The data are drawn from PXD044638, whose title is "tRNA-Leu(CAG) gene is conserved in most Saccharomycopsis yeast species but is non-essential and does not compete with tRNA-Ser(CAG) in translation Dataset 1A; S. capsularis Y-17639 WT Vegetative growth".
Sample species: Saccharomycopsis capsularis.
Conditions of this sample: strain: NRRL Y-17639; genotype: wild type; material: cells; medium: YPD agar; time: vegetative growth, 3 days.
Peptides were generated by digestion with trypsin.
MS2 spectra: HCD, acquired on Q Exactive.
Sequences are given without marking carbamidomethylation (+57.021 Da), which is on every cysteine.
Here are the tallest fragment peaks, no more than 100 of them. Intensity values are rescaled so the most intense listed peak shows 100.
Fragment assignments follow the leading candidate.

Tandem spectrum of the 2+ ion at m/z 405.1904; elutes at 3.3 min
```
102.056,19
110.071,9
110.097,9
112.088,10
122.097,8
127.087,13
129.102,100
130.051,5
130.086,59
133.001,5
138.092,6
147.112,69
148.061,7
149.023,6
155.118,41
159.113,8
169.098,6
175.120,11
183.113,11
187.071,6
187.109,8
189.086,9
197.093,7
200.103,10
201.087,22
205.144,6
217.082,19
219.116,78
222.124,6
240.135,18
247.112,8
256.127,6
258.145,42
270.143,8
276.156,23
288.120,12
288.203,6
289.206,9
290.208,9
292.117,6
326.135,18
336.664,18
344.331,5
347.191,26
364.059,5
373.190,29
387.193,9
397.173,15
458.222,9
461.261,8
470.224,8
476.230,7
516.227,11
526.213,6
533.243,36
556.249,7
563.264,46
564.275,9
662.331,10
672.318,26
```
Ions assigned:
| m/z | ion |
|---|---|
| 102.056 | E immonium |
| 129.102 | y1-18 |
| 130.086 | y1-17 |
| 147.112 | y1 |
| 183.113 | b2-64 |
| 219.116 | a2 |
| 247.112 | b2 |
| 258.145 | y2-18 |
| 270.143 | b3-64 |
| 276.156 | y2 |
| 288.120 | internal-SEA |
| 347.191 | y3 |
| 373.190 | precursor-64^2+ |
| 458.222 | y4-18 |
| 470.224 | b5-64 |
| 476.230 | y4 |
| 563.264 | y5 |
| 662.331 | y6 |
Peptide matches:
#1 M[Oxidation]VSEAEK (99%)
Elemental formula: C32H56N8O14S; Monoisotopic mass: 808.3637 Da; Intensity explained: 55%; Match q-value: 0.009; Residues whose order the peaks leave open: none